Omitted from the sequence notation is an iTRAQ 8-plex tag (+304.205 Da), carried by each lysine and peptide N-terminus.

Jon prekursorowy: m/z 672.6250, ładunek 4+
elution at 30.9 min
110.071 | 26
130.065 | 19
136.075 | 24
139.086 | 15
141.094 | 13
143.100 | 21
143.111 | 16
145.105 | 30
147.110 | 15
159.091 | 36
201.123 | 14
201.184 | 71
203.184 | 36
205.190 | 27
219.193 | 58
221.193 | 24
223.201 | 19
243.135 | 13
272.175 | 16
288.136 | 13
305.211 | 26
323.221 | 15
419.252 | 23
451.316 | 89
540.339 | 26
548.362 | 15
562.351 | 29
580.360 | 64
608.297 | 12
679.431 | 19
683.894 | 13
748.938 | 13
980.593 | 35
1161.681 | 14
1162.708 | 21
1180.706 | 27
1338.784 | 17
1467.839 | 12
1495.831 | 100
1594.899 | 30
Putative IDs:
1. NKEVTWEVLEGDVEK	fairly high, 90%
Mods: only the fixed ones
Formula: C99[13C]21H195N28[15N]3O37
Precursor mass error: -8.8 ppm
Taxon: Felis catus
Residues the ladder does not order: K2-E3, L9-D12
Fragment assignments:
110.071 | 26 (none)
130.065 | 19 (none)
136.075 | 24 (none)
139.086 | 15 (none)
141.094 | 13 (none)
143.100 | 21 (none)
143.111 | 16 (none)
145.105 | 30 (none)
147.110 | 15 (none)
159.091 | 36 (imm W)
201.123 | 14 (int VT)
201.184 | 71 (none)
203.184 | 36 (none)
205.190 | 27 (none)
219.193 | 58 (none)
221.193 | 24 (none)
223.201 | 19 (none)
243.135 | 13 (none)
272.175 | 16 (none)
288.136 | 13 (none)
305.211 | 26 (intact tag)
323.221 | 15 (none)
419.252 | 23 (b1)
451.316 | 89 (y1)
540.339 | 26 (b4(2+))
548.362 | 15 (none)
562.351 | 29 (y2-H2O)
580.360 | 64 (y2)
608.297 | 12 (none)
679.431 | 19 (y3)
683.894 | 13 (b6(2+))
748.938 | 13 (none)
980.593 | 35 (b3)
1161.681 | 14 (none)
1162.708 | 21 (b5-H2O)
1180.706 | 27 (b5)
1338.784 | 17 (none)
1467.839 | 12 (a7)
1495.831 | 100 (b7)
1594.899 | 30 (b8)

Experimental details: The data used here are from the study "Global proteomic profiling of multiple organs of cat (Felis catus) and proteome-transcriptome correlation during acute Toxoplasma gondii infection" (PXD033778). Derived from Felis catus. Conditions of this sample: time: 7 days post-infection. The peptides result from digestion with trypsin. Analysis was carried out on TripleTOF 5600.